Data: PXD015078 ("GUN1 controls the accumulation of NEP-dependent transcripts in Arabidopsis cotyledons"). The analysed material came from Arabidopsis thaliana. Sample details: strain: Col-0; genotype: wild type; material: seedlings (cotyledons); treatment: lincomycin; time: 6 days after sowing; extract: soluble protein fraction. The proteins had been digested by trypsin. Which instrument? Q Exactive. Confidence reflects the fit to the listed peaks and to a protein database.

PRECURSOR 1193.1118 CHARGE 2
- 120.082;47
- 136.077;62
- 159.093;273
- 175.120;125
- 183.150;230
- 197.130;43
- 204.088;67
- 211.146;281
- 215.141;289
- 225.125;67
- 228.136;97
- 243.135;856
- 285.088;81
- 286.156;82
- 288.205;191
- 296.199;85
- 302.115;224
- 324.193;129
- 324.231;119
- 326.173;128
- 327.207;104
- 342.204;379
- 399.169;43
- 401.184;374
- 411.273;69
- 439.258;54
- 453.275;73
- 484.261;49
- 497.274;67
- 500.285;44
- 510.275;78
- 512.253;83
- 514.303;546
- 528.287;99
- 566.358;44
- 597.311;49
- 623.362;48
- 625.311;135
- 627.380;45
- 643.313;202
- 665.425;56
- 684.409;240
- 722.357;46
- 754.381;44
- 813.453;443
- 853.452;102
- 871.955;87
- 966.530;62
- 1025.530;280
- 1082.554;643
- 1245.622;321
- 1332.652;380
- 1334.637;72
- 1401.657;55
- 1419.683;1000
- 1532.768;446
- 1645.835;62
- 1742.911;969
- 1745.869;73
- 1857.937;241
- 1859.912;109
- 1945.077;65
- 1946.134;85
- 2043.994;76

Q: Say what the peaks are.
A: 136.077 is immonium Y | 159.093 is immonium W | 175.120 is y1 | 183.150 is internal PI-28 | 211.146 is internal PI | 215.141 is a2 | 225.125 is b2-18 | 243.135 is b2 | 286.156 is internal VW | 288.205 is y2 | 302.115 is internal WD | 324.193 is b3-18 | 324.231 is internal PII | 326.173 is internal DPI | 342.204 is b3 | 399.169 is internal WDP | 401.184 is internal VWD | 439.258 is internal DPII | 453.275 is internal LPEL | 497.274 is y4-17 | 510.275 is b4-18 | 512.253 is internal WDPI | 514.303 is y4 | 528.287 is b4 | 627.380 is y5 | 643.313 is b5 | 684.409 is y6 | 722.357 is b6-18 | 813.453 is y7 | 853.452 is b7 | 871.955 is y16^2+ | 966.530 is b8 | 1025.530 is y9 | 1082.554 is y10 | 1245.622 is y11 | 1332.652 is y12 | 1401.657 is y13-18 | 1419.683 is y13 | 1532.768 is y14 | 1645.835 is y15 | 1742.911 is y16 | 1857.937 is y17 | 2043.994 is y18

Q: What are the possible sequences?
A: ELVWDPIISSYGPDEGLPELR [secure]

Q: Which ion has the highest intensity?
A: m/z 1419.683 is due to y13, that is, the last 13 residues (SSYGPDEGLPELR), charge 1+.

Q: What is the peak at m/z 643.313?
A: What appears at m/z 643.313 is b5, namely the first 5 residues (ELVWD), charge 1+.